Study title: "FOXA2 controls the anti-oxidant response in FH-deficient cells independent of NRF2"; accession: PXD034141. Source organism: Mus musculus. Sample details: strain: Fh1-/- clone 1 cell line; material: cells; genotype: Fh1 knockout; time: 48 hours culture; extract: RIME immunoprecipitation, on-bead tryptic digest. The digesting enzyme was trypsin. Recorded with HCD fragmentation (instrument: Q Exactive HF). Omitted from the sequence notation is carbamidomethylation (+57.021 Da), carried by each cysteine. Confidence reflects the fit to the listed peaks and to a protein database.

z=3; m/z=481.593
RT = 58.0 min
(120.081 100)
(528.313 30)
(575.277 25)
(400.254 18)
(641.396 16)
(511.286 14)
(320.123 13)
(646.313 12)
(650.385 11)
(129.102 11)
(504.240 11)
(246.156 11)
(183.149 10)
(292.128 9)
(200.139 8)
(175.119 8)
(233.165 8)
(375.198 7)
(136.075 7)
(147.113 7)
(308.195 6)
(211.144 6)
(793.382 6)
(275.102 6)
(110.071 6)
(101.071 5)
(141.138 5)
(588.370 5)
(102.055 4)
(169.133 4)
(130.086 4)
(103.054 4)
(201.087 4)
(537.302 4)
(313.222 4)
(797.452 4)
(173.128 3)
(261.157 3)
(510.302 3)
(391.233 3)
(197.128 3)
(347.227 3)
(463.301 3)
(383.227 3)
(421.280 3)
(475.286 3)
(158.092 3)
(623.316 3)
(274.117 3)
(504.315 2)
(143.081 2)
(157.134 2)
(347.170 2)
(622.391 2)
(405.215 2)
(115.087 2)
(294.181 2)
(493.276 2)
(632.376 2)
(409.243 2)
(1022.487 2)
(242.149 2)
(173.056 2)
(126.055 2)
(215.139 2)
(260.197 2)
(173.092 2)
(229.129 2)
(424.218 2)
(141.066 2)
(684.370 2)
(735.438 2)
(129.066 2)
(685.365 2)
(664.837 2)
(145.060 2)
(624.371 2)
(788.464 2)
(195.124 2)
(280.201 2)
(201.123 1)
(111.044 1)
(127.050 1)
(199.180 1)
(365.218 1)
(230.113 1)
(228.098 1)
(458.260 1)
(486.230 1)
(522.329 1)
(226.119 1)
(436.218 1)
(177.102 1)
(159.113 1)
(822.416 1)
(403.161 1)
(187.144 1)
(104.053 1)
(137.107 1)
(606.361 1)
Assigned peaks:
- 101.071: imm Q
- 102.055: imm E
- 115.087: internal AA-CO
- 120.081: imm F
- 143.081: internal AA
- 158.092: y1-NH3
- 173.092: internal AE-CO
- 175.119: y1
- 183.149: a2
- 187.144: internal IT-CO
- 197.128: internal IT-H2O
- 201.087: internal AE
- 211.144: b2
- 215.139: internal IT
- 229.129: y2-NH3
- 230.113: internal TQ
- 246.156: y2
- 280.201: a3
- 308.195: b3
- 347.170: internal QFA
- 375.198: y3
- 409.243: internal PPIT
- 421.280: b4
- 486.230: y4-H2O
- 504.240: y4
- 504.315: b5-H2O
- 522.329: b5
- 537.302: internal PPITQ
- 575.277: y5
- 622.391: a6
- 632.376: b6-H2O
- 646.313: y6
- 650.385: b6
- 684.370: internal PPITQF
- 793.382: y7
- 797.452: b7
- 1022.487: y9
First choice: LPPITQFAAEEAR
How sure: 0.99
Alternative assignments: none close
Modifications: none | Formula: C65H103N17O20 | Monoisotopic mass: 1441.7565 Da | Matched intensity: 51% | Bond coverage: 11 of 12 | Residues the ladder does not order: L1-P2